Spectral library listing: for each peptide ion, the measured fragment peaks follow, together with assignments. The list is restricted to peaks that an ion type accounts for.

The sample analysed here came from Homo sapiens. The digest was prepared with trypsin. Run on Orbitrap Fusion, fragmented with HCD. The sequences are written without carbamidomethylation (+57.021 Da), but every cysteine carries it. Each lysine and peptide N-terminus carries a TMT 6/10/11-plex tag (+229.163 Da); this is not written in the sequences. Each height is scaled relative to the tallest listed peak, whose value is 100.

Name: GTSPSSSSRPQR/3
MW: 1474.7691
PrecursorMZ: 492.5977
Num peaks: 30
112.087 11 immonium R-NH3
175.119 50 y1
185.092 5 internal-SP
230.170 19 whole tag
287.192 6 b1
322.185 5 y5++
383.204 6 y3-NH3
388.239 13 b2
400.230 48 y3
409.218 5 y7++
447.275 10 a3
457.260 16 b3-H2O
475.272 100 b3
486.594 76 parent-H2O+++
501.259 10 y9++
538.781 19 b9++
544.777 12 y10++
595.300 9 y11++
626.337 28 y5-NH3
641.347 19 b5-H2O
651.337 43 b11++
713.369 35 y6-NH3
718.391 5 a6
728.378 11 b6-H2O
746.389 15 b6
800.402 38 y7-NH3
833.419 7 b7
887.434 27 y8-NH3
984.488 13 y9-NH3
1071.520 5 y10-NH3
Match probability: 99%

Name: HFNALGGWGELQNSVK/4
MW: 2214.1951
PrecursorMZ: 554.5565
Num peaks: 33
101.071 10 immonium Q
102.055 7 immonium E
120.081 10 immonium F
159.092 37 immonium W
187.071 9 internal-GE
230.170 26 whole tag
242.150 12 internal-LQ
244.108 7 internal-GW
314.674 38 b3++
350.192 45 b4++
367.228 12 b1
373.151 6 internal-WGE
376.275 100 y1
393.737 9 y5-H2O++
406.734 6 b5++
435.245 13 b6++
463.756 18 b7++
475.344 78 y2
514.298 7 b2
556.795 13 b8++
562.376 44 y3
585.306 64 b9++
628.343 13 b3
649.828 34 b10++
658.410 8 y4-H2O
659.394 19 y4-NH3
676.420 63 y4
787.452 22 y5-NH3
804.479 9 y5
812.463 30 b5
869.485 20 b6
926.505 49 b7
1298.651 7 b10
Match probability: 99%

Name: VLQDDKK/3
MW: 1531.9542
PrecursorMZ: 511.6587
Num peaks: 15
230.170 100 whole tag
301.244 26 a1
329.238 39 b1
367.271 89 y2++
376.276 22 y1
424.784 72 y3++
442.323 18 b2
482.296 7 y4++
505.987 14 parent-NH3+++
546.327 26 y5++
570.382 12 b3
602.869 77 y6++
685.409 54 b4
733.535 5 y2
800.436 48 b5
Match probability: 99%

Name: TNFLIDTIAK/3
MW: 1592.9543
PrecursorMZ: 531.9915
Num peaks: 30
120.081 8 immonium F
187.144 4 internal-TI-CO
189.087 3 internal-DT-CO
199.071 2 internal-DT-H2O
215.139 1 internal-TI
217.082 4 internal-DT
229.118 5 internal-ID
230.170 6 whole tag
312.155 6 internal-IDT-H2O
330.166 2 internal-IDT
331.216 1 b1
376.275 27 y1
445.260 12 b2
447.312 100 y2
560.397 16 y3
564.335 6 a3
592.329 57 b3
661.445 11 y4
677.417 6 a4
688.387 1 b4-NH3
705.413 63 b4
758.461 6 y5-H2O
776.472 17 y5
790.506 1 a5
818.497 14 b5
871.544 2 y6-H2O
889.558 4 y6
933.524 22 b6
1016.561 16 b7-H2O
1034.572 10 b7
Match probability: 99%